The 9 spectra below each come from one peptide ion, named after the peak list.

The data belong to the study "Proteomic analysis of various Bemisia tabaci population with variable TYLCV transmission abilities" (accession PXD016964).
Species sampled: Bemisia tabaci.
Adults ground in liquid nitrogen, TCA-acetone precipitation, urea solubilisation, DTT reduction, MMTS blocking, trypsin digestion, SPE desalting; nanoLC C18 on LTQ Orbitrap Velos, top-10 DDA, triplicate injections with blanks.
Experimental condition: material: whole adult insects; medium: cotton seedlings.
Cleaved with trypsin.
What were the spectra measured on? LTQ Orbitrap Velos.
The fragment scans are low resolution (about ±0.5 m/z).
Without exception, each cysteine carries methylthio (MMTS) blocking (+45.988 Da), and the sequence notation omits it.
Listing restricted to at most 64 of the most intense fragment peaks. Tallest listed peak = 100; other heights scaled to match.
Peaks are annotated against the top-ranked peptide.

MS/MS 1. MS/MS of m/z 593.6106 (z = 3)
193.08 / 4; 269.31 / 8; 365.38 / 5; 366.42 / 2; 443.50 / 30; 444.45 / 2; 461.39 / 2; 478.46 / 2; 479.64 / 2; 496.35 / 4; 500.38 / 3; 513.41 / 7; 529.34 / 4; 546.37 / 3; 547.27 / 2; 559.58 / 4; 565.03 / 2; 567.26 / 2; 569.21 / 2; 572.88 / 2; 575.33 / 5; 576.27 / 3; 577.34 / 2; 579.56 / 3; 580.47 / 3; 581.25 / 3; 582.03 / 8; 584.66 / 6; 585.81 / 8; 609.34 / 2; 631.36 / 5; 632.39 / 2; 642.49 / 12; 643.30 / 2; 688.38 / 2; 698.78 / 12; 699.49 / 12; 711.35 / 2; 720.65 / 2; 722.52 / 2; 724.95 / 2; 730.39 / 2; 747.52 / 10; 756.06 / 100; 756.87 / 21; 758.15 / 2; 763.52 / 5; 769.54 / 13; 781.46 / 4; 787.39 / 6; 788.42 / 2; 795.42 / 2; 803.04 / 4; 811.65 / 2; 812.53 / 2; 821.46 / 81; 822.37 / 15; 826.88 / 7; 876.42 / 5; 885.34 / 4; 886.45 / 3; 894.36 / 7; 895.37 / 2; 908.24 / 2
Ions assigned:
y(12)^2: 756.06
y(13)^2: 821.46
y(6)^2: 443.50
y(10)^2 or b(11)-H2O^2: 642.49
y(11)^2: 698.78
y(9)^2: 585.81
b(8): 894.36
b(13)^2: 803.04
b(4): 496.35
y(8)^2: 529.34
y(6): 885.34
b(12)^2: 724.95
b(6): 722.52
b(8) 13C: 895.37
b(5): 609.34
Proposed peptide: HMNIILGDCEEFRR, probability 99%
Calculated mass: 1777.8062 Da; Bonds covered: 9 of 13

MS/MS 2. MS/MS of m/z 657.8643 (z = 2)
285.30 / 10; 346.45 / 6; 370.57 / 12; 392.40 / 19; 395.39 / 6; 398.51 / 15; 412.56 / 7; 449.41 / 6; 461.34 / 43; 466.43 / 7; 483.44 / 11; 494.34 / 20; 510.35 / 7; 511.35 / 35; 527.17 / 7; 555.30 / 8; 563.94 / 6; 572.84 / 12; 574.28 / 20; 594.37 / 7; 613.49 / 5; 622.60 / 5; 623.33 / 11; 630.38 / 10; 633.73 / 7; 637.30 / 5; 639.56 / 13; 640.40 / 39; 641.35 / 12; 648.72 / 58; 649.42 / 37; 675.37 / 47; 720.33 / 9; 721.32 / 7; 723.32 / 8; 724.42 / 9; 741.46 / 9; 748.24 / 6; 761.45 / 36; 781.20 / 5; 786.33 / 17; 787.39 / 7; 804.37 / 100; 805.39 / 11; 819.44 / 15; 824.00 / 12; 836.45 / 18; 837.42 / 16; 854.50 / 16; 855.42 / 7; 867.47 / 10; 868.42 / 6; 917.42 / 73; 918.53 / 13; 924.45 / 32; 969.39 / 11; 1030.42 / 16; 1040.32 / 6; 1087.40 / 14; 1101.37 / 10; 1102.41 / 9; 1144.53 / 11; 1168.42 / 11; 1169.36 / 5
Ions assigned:
y(7): 804.37
y(8): 917.42
p-H2O^2: 648.72
y(6): 675.37
y(4): 461.34
b(6): 640.40
b(5): 511.35
y(5): 574.28
b(5)-NH3: 494.34
b(8)-H2O: 836.45
b(8): 854.50
y(8) 13C: 918.53
b(6) 13C: 641.35
y(10)^2: 572.84
b(6)-NH3: 623.33
y(7) 13C: 805.39
b(9): 969.39
y(10): 1144.53
b(3): 285.30
b(7): 741.46
b(7)-NH3: 724.42
b(7)-H2O: 723.32
b(8) 13C: 855.42
y(10)-H2O^2: 563.94
Proposed peptide: VANLLETIDAQK, probability 99%
Calculated mass: 1313.7191 Da; Bonds covered: 8 of 11

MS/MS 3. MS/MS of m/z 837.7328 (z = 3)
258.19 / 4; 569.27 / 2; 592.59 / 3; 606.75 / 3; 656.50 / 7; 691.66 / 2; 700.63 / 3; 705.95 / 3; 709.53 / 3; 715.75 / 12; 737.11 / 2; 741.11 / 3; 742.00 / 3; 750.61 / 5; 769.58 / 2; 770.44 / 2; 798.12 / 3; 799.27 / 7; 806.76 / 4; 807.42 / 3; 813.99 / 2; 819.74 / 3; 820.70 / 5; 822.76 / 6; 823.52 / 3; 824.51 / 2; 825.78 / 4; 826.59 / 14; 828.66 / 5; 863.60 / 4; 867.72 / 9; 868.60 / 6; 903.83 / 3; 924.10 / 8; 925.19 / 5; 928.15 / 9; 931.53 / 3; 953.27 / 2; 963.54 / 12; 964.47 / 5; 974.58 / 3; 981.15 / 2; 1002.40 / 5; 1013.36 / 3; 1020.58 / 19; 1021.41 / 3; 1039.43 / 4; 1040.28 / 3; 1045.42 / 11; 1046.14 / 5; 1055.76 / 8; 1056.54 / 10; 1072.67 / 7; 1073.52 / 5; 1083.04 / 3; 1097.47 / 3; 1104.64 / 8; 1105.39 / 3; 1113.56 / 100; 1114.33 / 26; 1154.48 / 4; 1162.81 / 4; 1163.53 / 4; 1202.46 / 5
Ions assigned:
y(21)^2: 1113.56
y(19)^2: 1020.58
y(18)^2: 963.54
y(17)^2: 928.15
y(13)^2: 656.50
a(2): 258.19
y(16)^2: 863.60
y(11): 1097.47
y(14)^2: 705.95
b(5)-NH3: 569.27
Proposed peptide: WVDANAEEWVVDGSPTHSSTPVK, probability 99%
Calculated mass: 2510.1714 Da; Bonds covered: 8 of 22

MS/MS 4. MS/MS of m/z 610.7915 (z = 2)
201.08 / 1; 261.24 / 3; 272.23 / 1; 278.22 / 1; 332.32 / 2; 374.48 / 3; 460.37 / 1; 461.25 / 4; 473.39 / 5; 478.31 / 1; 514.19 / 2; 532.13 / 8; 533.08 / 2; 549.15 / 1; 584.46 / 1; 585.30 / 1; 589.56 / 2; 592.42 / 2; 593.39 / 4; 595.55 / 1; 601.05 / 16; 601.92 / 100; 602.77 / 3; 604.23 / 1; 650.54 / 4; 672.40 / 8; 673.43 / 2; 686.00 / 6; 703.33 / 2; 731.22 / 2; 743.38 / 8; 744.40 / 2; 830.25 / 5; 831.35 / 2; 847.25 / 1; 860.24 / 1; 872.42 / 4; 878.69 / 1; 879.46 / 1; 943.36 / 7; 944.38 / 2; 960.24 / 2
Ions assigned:
p-H2O^2: 601.92
y(7): 743.38
b(5)-NH3: 532.13
y(6): 672.40
b(8)-NH3: 830.25
y(4): 473.39
b(4)-NH3: 461.25
y(8): 872.42
y(2): 261.24
y(7) 13C: 744.40
b(8)-NH3 13C: 831.35
y(6) 13C: 673.43
b(5)-NH3 13C: 533.08
Proposed peptide: QCAEAAQVLNK, probability 99%
Calculated mass: 1219.5689 Da; Bonds covered: 5 of 10

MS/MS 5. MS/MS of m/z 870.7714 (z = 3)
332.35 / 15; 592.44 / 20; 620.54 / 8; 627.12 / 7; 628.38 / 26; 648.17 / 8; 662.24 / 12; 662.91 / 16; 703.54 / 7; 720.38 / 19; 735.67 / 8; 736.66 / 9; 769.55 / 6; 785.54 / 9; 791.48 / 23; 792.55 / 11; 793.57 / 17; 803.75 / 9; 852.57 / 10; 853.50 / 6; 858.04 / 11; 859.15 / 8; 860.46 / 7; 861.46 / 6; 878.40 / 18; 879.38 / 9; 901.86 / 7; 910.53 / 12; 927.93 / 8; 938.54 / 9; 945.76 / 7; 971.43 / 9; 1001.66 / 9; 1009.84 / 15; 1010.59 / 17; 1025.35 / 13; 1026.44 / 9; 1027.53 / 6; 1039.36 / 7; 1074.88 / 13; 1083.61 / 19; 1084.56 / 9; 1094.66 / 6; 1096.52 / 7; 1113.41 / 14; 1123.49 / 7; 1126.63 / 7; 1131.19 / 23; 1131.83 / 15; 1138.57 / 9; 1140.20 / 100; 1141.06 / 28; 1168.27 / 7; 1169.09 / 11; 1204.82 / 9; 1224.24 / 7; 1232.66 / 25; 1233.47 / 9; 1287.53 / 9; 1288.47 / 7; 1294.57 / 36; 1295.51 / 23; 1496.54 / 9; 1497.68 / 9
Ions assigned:
b(21)^2: 1140.20
b(23)^2 or y(23)-H2O^2: 1232.66
y(7): 791.48
b(21)-H2O^2: 1131.19
y(5): 592.44
b(20)^2: 1083.61
y(6): 720.38
y(8): 878.40
b(15)^2: 793.57
b(19)^2: 1009.84
y(3): 332.35
y(9): 1025.35
b(13)^2: 662.24
b(17)^2: 910.53
b(16)-H2O^2: 858.04
y(7) 13C: 792.55
y(11): 1287.53
b(11): 1138.57
y(9) 13C: 1026.44
y(8) 13C: 879.38
b(6): 620.54
y(10)-NH3: 1123.49
y(11) 13C: 1288.47
b(18)^2: 945.76
b(10): 1039.36
b(12)^2: 627.12
Proposed peptide: KSYAGINSAFVNAFDFSAQFLGQK, probability 99%
Calculated mass: 2609.2914 Da; Bonds covered: 12 of 23

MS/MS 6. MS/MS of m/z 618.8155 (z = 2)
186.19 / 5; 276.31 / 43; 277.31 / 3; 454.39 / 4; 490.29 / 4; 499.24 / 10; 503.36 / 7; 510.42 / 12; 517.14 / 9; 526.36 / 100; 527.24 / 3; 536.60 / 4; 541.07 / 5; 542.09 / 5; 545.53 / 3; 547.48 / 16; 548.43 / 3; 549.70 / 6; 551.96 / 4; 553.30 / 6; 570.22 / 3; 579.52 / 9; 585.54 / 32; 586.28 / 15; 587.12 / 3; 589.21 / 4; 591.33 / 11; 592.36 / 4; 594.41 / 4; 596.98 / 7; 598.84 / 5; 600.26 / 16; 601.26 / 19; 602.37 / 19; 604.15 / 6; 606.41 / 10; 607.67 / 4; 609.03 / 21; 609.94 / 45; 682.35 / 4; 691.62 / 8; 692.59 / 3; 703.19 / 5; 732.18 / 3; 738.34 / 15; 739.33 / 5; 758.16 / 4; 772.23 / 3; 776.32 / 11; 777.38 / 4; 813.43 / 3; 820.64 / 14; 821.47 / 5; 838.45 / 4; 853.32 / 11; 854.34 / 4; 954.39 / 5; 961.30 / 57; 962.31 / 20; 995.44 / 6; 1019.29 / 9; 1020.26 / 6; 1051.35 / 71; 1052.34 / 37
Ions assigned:
y(9)^2: 526.36
y(9): 1051.35
b(9): 961.30
p-H2O^2: 609.94
y(2): 276.31
y(9) 13C: 1052.34
b(9) 13C: 962.31
y(6): 738.34
y(5): 591.33
y(7): 853.32
b(5): 499.24
y(8): 954.39
y(6) 13C: 739.33
b(2): 186.19
y(7) 13C: 854.34
y(5) 13C: 592.36
y(4): 490.29
Proposed peptide: GKPTDFTVDTR, probability 99%
Calculated mass: 1235.6146 Da; Bonds covered: 7 of 10

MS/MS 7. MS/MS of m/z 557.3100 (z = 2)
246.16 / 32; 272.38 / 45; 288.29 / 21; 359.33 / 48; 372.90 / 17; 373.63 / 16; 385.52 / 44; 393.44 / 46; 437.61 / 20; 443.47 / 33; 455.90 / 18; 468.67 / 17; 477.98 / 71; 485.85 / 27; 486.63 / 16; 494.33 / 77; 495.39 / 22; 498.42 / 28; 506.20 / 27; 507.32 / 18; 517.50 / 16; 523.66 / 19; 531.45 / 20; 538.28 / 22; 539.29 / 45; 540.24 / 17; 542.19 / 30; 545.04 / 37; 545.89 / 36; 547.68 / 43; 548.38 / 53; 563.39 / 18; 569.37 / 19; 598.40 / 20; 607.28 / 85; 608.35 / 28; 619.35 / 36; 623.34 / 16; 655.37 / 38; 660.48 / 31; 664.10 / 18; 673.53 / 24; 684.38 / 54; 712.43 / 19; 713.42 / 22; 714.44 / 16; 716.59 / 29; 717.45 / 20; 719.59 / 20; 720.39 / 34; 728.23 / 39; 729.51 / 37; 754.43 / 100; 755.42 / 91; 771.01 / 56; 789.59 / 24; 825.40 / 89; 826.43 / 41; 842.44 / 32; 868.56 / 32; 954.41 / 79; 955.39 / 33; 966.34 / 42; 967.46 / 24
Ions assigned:
y(6): 684.38
p-H2O^2: 548.38
b(3): 359.33
y(2): 272.38
y(3): 385.52
b(7): 729.51
y(8): 868.56
b(2): 246.16
b(8): 842.44
y(4): 498.42
b(6)-H2O: 598.40
b(7)-NH3: 712.43
y(5): 569.37
Proposed peptide: MNLADALIPR, probability 99%
Calculated mass: 1112.6012 Da; Bonds covered: 7 of 9

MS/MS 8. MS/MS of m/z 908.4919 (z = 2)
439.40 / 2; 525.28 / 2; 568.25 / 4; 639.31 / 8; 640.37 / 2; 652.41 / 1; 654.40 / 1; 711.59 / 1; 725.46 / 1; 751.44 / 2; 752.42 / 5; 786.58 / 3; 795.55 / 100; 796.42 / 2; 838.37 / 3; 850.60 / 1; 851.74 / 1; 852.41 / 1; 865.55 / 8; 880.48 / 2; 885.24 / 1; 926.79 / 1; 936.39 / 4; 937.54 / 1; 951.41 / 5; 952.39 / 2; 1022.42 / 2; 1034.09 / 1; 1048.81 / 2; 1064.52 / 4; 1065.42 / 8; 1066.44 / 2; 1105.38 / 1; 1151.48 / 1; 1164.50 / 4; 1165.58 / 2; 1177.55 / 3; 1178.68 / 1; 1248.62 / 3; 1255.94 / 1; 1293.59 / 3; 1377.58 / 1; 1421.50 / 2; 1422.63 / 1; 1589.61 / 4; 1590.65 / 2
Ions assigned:
y(14)^2: 795.55
y(9): 1065.42
y(5): 639.31
y(7): 865.55
y(6): 752.42
b(9): 951.41
y(8): 936.39
y(4): 568.25
y(10): 1164.50
y(14): 1589.61
b(10): 1064.52
b(12): 1248.62
y(11): 1293.59
b(11): 1177.55
y(14) 13C: 1590.65
y(12): 1421.50
y(9) 13C: 1066.44
y(10) 13C: 1165.58
y(5) 13C: 640.37
b(9) 13C: 952.39
b(11) 13C: 1178.68
y(8) 13C: 937.54
y(12) 13C: 1422.63
Proposed peptide: ILPAQEVEALIAEYEK, probability 99%
Calculated mass: 1814.9666 Da; Bonds covered: 10 of 15

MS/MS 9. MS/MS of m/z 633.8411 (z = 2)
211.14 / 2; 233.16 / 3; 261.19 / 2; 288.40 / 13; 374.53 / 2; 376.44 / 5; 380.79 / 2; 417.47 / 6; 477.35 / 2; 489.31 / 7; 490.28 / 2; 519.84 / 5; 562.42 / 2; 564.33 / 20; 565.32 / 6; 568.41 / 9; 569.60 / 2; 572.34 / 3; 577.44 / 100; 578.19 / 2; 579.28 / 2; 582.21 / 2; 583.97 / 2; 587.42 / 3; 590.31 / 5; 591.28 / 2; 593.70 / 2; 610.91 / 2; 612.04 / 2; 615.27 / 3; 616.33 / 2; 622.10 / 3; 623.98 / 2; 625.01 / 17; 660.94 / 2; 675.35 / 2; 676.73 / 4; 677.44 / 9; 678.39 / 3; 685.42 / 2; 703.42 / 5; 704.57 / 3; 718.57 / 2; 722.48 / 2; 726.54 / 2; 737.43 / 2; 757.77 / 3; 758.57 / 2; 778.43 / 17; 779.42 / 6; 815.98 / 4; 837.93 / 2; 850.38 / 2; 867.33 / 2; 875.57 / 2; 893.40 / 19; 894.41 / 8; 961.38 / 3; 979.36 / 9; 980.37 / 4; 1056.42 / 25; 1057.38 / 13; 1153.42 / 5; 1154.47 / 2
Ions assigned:
y(9)^2: 577.44
y(8): 1056.42
y(4): 564.33
y(7): 893.40
p-H2O^2: 625.01
y(6): 778.43
y(2): 288.40
y(8) 13C: 1057.38
y(5): 677.44
b(8): 979.36
y(9)-H2O^2: 568.41
y(7) 13C: 894.41
b(4): 489.31
y(6) 13C: 779.42
y(4) 13C: 565.32
b(6): 703.42
b(5): 590.31
b(8) 13C: 980.37
y(5) 13C: 678.39
b(6) 13C: 704.57
b(5)-H2O: 572.34
b(8)-H2O: 961.38
b(2): 211.14
b(4) 13C: 490.28
b(5) 13C: 591.28
Proposed peptide: LPYDTLFEIR, probability 99%
Calculated mass: 1265.6656 Da; Bonds covered: 7 of 9